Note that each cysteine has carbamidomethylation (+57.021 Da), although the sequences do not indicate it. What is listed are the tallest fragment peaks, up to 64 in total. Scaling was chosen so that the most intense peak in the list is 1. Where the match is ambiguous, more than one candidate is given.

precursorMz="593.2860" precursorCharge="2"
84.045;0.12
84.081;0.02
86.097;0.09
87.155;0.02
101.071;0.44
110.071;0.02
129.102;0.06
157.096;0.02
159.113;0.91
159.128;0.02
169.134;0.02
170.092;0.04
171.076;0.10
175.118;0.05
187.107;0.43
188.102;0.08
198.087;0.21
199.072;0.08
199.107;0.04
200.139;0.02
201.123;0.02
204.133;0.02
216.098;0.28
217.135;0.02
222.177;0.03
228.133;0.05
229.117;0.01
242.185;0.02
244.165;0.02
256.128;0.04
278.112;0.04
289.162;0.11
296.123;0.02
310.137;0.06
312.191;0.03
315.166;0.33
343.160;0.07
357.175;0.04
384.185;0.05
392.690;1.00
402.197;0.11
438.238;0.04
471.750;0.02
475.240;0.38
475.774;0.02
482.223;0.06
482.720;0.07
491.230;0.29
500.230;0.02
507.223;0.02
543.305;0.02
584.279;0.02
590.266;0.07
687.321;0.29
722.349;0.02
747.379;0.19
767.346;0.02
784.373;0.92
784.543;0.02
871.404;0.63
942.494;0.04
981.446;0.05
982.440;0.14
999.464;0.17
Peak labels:
175.12: y1 +R
289.16: y3 +GG
475.24: y4 +W
590.27: y5 +D
687.32: y6 +P
784.37: y7 +P
392.69: y7^2
871.40: y8 +S
999.46: y9 +Q
500.23: y9^2
187.11: b2 +SV
315.17: b3 +Q
402.20: b4 +S
767.35: y7-NH3
981.45: y9-H2O
982.44: y9-NH3
491.23: y9-H2O^2
384.19: b4-H2O
482.22: b5-NH3
159.11: a2
584.28: prec-H2O^2
188.10: int(QS-CO)
198.09: int(QS-H2O)
200.14: int(VQ-CO)
216.10: int(QS)
228.13: int(VQ)
310.14: int(PPD)
84.05: imm(Q-NH3)
101.07: imm(Q)
Top candidate: SVQSPPDWGGR - 99%
Mods: none | Chemical formula: C51H76N16O17 | Theoretical neutral mass: 1184.5574 Da | Error: +0.0 ppm | Backbone bonds with an ion: 8 of 10 | Source protein: Thaumatin-like protein (PSYICH_LOCUS2638, A0A9P0CM51) | Taxon: Psylliodes chrysocephalus | Measured neutral mass: 1184.557 Da

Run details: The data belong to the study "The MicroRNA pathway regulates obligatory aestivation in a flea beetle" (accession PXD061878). Origin (species): Psylliodes chrysocephalus. Recorded for this sample: material: whole body, adult females (pool of 4). Enzymatic digestion was performed using trypsin. Recorded with HCD fragmentation (instrument: Q Exactive).